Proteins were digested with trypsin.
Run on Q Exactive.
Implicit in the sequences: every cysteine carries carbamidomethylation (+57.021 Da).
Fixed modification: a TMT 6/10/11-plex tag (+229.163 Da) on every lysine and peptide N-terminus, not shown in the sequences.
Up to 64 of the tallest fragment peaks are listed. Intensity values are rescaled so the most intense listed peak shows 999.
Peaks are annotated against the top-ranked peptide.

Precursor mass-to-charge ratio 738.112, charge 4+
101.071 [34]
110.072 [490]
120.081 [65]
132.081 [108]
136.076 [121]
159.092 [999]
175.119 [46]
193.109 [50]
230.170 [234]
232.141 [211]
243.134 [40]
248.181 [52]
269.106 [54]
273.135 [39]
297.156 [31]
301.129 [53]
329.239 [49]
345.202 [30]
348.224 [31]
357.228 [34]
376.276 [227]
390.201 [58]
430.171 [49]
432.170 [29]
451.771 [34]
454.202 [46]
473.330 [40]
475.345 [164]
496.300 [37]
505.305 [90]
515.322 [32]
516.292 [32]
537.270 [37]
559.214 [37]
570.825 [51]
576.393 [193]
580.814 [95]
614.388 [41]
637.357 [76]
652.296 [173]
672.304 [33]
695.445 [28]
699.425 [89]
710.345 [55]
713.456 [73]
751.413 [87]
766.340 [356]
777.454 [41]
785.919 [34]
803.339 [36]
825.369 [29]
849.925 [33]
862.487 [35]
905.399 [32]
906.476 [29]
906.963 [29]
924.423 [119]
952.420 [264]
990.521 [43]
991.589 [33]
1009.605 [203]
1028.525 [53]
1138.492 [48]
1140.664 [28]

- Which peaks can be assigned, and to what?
  376.276: y1 +K, 475.345: y2 +V, 576.393: y3 +T, 713.456: y4 +H, 357.228: y4^2, 1009.605: y7 +PAQ, 505.305: y7^2, 570.825: y8^2 +M, 849.925: y12^2, 906.476: y13^2 +L, 390.201: b1 +C, 537.270: b2 +F, 652.296: b3 +D, 766.340: b4 +N, 952.420: b5 +W, 1138.492: b6 +W, 905.399: b11^2, 695.445: y4-H2O, 348.224: y4-H2O^2, 991.589: y7-H2O, 496.300: y7-H2O^2, 924.423: a5, 243.134: int LE, 269.106: int HM, 273.135: int NW-CO, 297.156: int PAQ, 301.129: int NW, 430.171: int EYH, 432.170: int YHM, 559.214: int EEYH, 101.071: immonium Q, 110.072: immonium H, 120.081: immonium F, 136.076: immonium Y, 159.092: immonium W, 230.170: whole tag

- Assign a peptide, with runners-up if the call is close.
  {"CFDNWWLEEYHMPAQHTVK": 0.99}

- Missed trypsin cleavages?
  No missed cleavages.